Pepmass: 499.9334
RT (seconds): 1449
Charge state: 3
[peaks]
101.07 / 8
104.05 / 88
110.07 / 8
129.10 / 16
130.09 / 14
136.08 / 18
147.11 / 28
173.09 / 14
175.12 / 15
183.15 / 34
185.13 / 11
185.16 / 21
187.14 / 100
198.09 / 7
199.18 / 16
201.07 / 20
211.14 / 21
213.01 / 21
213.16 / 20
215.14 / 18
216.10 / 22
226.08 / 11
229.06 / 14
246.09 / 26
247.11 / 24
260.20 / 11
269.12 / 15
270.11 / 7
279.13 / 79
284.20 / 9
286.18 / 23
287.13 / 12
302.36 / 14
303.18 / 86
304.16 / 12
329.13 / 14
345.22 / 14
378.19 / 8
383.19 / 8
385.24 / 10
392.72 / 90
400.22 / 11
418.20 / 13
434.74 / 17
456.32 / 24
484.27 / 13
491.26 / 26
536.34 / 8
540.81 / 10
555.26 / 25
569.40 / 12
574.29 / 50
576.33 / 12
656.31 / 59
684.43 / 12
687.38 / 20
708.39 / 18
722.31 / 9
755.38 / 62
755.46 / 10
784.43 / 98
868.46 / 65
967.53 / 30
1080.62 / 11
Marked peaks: 175.12 y1, 303.18 y2, 418.20 y3, 555.26 y4, 656.31 y5, 755.38 y6, 378.19 y6++, 868.46 y7, 434.74 y7++, 967.53 y8, 484.27 y8++, 1080.62 y9, 540.81 y9++, 576.33 y10++, 246.09 b2, 229.06 b2-NH3, 329.13 b3-H2O, 269.12 internal NTA-H2O, 284.20 internal ALV, 286.18 internal TAL, 287.13 internal NTA, 385.24 internal TALV, 400.22 internal NTAL, 101.07 imm. Q, 104.05 imm. M, 110.07 imm. H
Sequences that fit:
  MNTALVIVTHDQR	99%
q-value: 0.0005; Source protein: Lipoprotein-releasing system ATP-binding protein LolD (lolD, Q5ZT78); Location: 195-207; Protein's organism: Legionella pneumophila; Stretches of unproven order: M1-N2

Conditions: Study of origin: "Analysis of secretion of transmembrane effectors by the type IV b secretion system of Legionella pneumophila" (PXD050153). Source species: Legionella pneumophila. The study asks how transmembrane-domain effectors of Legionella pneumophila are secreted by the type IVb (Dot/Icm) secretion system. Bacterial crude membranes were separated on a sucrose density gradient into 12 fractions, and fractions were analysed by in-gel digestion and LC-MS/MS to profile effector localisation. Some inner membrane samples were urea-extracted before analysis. Proteolysis was carried out with trypsin. Data were collected with HCD fragmentation on Q Exactive.